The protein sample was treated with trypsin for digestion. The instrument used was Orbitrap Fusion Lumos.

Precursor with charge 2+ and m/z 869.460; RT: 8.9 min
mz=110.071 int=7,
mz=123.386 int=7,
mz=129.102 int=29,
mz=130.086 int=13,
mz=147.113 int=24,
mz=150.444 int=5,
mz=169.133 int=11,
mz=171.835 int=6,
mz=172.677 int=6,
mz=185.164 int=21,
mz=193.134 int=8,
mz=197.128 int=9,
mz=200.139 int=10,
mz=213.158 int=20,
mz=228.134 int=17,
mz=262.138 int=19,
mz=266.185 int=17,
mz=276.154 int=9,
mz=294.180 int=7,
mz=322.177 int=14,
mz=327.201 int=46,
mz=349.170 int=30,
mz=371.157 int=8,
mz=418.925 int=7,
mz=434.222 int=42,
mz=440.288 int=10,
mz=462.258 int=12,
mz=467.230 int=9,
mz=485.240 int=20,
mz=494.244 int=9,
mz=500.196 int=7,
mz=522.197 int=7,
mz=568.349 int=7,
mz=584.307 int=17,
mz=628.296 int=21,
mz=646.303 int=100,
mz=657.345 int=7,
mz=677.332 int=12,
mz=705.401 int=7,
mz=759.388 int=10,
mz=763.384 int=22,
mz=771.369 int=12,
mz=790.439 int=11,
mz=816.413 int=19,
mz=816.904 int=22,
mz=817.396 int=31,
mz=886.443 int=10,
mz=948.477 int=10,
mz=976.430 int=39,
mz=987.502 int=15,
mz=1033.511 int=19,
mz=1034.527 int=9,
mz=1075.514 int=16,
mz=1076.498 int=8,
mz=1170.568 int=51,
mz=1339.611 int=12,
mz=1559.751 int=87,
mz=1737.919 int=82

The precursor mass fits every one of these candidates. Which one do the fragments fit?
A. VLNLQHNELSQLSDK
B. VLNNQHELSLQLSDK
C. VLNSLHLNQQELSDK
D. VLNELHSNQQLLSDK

The answer is A. Count of matched b and y ions: 14 for A, 9 for B, 7 for C and 7 for D.

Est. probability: 99%
Interpreted peaks: 147.113 -> y1 +K, 262.138 -> y2 +D, 349.170 -> y3 +S, 462.258 -> y4 +L, 790.439 -> y7 +LSQ, 1033.511 -> y9 +NE, 1170.568 -> y10 +H, 763.384 -> y13^2 +NLQ, 213.158 -> b2 +VL, 327.201 -> b3 +N, 440.288 -> b4 +L, 568.349 -> b5 +Q, 705.401 -> b6 +H, 948.477 -> b8 +NE, 129.102 -> y1-H2O, 130.086 -> y1-NH3, 185.164 -> a2, 110.071 -> immonium H